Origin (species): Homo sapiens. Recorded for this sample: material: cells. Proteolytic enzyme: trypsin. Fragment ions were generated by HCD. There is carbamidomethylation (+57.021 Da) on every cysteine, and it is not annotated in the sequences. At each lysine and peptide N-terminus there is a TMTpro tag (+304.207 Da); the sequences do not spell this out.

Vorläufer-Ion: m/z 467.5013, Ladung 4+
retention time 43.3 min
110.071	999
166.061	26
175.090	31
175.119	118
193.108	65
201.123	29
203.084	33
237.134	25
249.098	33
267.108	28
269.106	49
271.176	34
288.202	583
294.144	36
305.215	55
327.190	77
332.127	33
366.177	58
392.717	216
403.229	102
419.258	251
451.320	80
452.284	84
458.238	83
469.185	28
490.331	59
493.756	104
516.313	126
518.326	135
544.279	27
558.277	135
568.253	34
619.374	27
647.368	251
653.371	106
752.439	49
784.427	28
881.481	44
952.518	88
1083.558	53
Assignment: NVEHMAEVHIDIR, 0.99
Modifications: only the fixed ones
Formula: C74[13C]7H132N22[15N]2O24S
Monoisotopic mass: 1865.9743 Da
Precursor mass error: +1.0 ppm
Intensity explained: 91%
Backbone bonds with an ion: 12 of 12
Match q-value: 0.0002
Species: Homo sapiens
Observed mass: 1865.976 Da
Ion assignments:
imm H 110.071
y2+ 288.202
b3+ 647.368
b1+ 419.258
b4++ 392.717
b2+ 518.326
b7++ 558.277
y4+ 516.313
y1+ 175.119
y5+ 653.371
b6++ 493.756
y3+ 403.229
y8+ 952.518
b5++ 458.238
y5++ 327.190
a2+ 490.331
internal-VEH 366.177
cleaved tag 305.215
y9+ 1083.558
internal-HM 269.106
y6+ 752.439
y7+ 881.481
y2-NH3+ 271.176
internal-MAE 332.127
internal-EH-H2O 249.098
internal-MA 203.084
internal-MA-CO 175.090
internal-EH 267.108
internal-EHMA 469.185
b4+ 784.427
a3+ 619.374
internal-VH 237.134